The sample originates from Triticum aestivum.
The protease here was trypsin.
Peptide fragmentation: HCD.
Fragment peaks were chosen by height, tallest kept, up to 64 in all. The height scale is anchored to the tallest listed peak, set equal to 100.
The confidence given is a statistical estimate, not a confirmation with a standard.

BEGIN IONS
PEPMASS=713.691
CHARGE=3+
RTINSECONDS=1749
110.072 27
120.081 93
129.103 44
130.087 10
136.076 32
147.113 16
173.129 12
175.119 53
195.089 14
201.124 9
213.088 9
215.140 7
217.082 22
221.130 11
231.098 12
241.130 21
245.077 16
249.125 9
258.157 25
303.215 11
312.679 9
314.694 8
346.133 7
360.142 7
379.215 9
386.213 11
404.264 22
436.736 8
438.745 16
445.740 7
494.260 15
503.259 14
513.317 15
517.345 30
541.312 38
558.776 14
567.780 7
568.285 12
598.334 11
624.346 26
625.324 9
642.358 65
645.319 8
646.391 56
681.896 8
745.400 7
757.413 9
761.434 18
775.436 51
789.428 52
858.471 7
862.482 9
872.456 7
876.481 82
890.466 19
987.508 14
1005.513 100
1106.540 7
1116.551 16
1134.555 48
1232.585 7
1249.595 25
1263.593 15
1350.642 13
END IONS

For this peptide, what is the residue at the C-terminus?
The residue is arginine (R).

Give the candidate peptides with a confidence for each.
TRPSVTFTDEETEELTKR
Confidence in the match: 99%

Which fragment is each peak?
120.081 is immonium F, 173.129 is internal VT-CO, 175.119 is y1, 201.124 is internal VT, 213.088 is internal ET-H2O, 215.140 is internal LT, 217.082 is internal TD, 221.130 is internal TF-CO, 231.098 is internal ET, 241.130 is b2-NH3, 245.077 is internal DE, 249.125 is internal TF, 258.157 is b2, 303.215 is y2, 312.679 is b6-H2O(2+), 314.694 is y5-H2O(2+), 360.142 is internal EET, 379.215 is y6-H2O(2+), 386.213 is b7-H2O(2+), 404.264 is y3, 436.736 is b8-H2O(2+), 438.745 is y7(2+), 445.740 is b8(2+), 494.260 is y8-H2O(2+), 503.259 is b9(2+), 513.317 is a5, 517.345 is y4, 541.312 is b5, 558.776 is b10-H2O(2+), 567.780 is b10(2+), 624.346 is b6-H2O, 625.324 is b6-NH3, 642.358 is b6, 646.391 is y5, 757.413 is y6-H2O, 761.434 is a7, 775.436 is y6, 789.428 is b7, 858.471 is y7-H2O, 862.482 is a8, 872.456 is b8-H2O, 876.481 is y7, 890.466 is b8, 1005.513 is b9, 1116.551 is b10-H2O, 1134.555 is b10, 1232.585 is y10-NH3, 1249.595 is y10, 1263.593 is b11, 1350.642 is y11

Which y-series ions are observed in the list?
y1, y2, y3, y4, y5, y6, y7, y10 and y11.